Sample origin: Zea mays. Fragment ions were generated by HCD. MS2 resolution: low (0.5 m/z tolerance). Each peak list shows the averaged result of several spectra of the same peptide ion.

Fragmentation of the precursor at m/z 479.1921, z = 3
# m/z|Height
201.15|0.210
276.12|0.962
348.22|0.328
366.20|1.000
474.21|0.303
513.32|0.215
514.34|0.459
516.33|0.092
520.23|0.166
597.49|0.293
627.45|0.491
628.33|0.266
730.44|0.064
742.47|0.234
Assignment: C(+57.02)DEC(+57.02)DFDLHPK - 0.60
Labelled peaks:
276.12  b2
516.33  y8(2+)